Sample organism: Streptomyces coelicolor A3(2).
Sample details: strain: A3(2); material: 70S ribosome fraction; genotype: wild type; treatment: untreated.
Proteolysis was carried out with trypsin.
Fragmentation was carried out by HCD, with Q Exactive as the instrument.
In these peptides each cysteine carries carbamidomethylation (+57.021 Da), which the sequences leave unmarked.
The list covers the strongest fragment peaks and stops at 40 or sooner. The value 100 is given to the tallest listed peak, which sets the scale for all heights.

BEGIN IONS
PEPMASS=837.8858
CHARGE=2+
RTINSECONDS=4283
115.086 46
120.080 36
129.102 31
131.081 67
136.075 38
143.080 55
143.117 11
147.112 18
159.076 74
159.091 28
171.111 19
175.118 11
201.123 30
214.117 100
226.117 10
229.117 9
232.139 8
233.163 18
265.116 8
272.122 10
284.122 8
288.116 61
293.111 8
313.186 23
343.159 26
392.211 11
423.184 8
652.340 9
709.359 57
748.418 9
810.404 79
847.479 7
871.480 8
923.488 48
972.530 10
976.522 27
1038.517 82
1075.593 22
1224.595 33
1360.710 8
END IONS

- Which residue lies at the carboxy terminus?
  R = arginine.

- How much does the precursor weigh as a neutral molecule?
  Take the m/z, subtract 1.00728, multiply what remains by 2, and you get 1673.757 Da.

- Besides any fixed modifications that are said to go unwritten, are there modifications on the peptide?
  No, nothing to report.

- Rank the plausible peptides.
  SAEYWDLTGTFATGR
Estimated probability: 0.99
Other contenders: n/a

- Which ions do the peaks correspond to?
  175.118 y1, 232.139 y2, 652.340 y6, 709.359 y7, 810.404 y8, 923.488 y9, 1038.517 y10, 1224.595 y11, 159.076 b2, 288.116 b3, 131.081 a2, 201.123 int(DL-28), 229.117 int(DL), 265.116 int(EY-28), 293.111 int(EY), 120.080 F immonium, 136.075 Y immonium, 159.091 W immonium

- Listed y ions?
  y1, y2, y6, y7, y8, y9, y10 and y11.

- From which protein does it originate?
  DNA topoisomerase 1 (topA, Q9X909), residues 208 to 222.